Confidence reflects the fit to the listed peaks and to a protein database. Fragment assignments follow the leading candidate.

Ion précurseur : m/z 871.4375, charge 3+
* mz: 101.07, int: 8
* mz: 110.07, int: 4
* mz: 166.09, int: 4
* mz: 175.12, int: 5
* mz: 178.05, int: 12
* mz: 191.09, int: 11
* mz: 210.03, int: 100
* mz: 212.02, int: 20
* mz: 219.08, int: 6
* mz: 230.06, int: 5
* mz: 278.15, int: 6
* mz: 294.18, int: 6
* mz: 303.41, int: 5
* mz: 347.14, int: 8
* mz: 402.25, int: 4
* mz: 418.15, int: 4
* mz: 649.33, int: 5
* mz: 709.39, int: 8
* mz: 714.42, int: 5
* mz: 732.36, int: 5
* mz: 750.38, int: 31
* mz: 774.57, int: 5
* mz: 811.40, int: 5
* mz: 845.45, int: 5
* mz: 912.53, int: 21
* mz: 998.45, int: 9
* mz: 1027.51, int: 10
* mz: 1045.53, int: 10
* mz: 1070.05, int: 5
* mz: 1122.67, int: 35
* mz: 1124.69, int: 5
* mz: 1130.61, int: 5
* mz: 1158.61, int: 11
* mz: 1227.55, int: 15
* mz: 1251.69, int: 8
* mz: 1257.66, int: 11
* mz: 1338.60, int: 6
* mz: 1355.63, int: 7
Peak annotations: 294.18 is y2 +FK | 709.39 is y7 | 998.45 is y9 +C[Carbamidomethyl]E | 1227.55 is y11 +TQ | 1355.63 is y12 +Q | 649.33 is b5 | 750.38 is b6 +T | 1045.53 is b9 +PPT | 1158.61 is b10 +L | 1257.66 is b11 +V | 1338.60 is y12-17 | 732.36 is b6-18 | 1027.51 is b9-18 | 101.07 is Q immonium
Rank 1: RYTEVTPPTLVQTQC[Carbamidomethyl]EGGSTLFK - 0.90
Mods: carbamidomethylation on C15
Molecular formula: C114H182N30O38S
Monoisotopic mass: 2611.2952 Da
Mass error: -1.7 ppm
Share of listed intensity explained: 33%
Bonds covered: 9 of 22
Order not fixed by the main ion series: R1-V5, P7-T9, T13-Q14, C15-E16, G17-L21, F22-K23

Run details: The digesting enzyme was trypsin. The measurements used Q Exactive as the mass spectrometer and HCD for fragmentation.